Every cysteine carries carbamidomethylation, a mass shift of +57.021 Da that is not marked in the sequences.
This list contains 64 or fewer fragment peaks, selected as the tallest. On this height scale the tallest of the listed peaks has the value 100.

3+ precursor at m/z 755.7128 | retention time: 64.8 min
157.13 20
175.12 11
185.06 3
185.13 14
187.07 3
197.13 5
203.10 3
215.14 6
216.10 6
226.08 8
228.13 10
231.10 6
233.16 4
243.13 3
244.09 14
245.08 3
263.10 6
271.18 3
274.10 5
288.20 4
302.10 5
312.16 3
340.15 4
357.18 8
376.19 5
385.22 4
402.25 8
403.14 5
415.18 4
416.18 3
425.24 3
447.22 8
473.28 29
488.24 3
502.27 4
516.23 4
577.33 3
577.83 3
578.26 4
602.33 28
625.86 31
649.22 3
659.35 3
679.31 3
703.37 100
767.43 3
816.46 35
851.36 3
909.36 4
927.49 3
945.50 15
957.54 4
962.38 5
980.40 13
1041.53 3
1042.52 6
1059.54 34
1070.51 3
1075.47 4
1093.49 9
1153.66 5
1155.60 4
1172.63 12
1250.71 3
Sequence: ALFDMTGDEIINEITEANLR (high)
PTMs: none
Molecular formula: C97H157N25O35S
Mass error: +7.5 ppm
Intensity explained: 84%
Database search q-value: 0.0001
Taxon: Acetivibrio thermocellus
Order not shown by the fragments: A1-L2, F3-D4, G7-D8
Peak annotations:
- 703.37: y6
- 816.46: y7
- 1059.54: y9
- 473.28: y4
- 602.33: y5
- 157.13: a2
- 945.50: y8
- 185.13: b2
- 244.09: int. NE
- 980.40: b9
- 1172.63: y10
- 175.12: y1
- 228.13: int. IN
- 1093.49: b10
- 226.08: int. NE-H2O
- 402.25: y3
- 447.22: b4
- 357.18: int. INE
- 263.10: int. FD
- 216.10: int. NE-CO
- 1042.52: y9-NH3
- 215.14: int. IT
- 231.10: int. TE
- 274.10: int. TGD
- 403.14: int. TGDE
- 962.38: b9-H2O
- 302.10: int. GDE
- 197.13: int. IT-H2O
- 376.19: int. LFD
- 288.20: y2
- 578.26: b5
- 415.18: int. GDEI
- 1075.47: b10-H2O
- 385.22: y3-NH3
- 1155.60: y10-NH3
- 679.31: b6
- 203.10: int. TE-CO
- 927.49: y8-H2O
- 245.08: int. DE
- 851.36: b8
- 416.18: int. TEAN
- 243.13: int. EI
- 271.18: y2-NH3
- 1041.53: y9-H2O

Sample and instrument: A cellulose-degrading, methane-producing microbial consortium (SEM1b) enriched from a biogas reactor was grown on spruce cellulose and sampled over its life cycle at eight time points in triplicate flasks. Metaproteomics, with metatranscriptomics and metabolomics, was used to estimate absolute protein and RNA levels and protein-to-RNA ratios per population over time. Conditions of this sample: organism: SEM1b microbial consortium (Ruminiclostridium thermocellum, Coprothermobacter proteolyticus, Methanothermobacter thermautotrophicus and others); material: cells from culture; medium: spruce cellulose medium; time: 13 h. Protease used: trypsin. Instrument and fragmentation method: Q Exactive, HCD.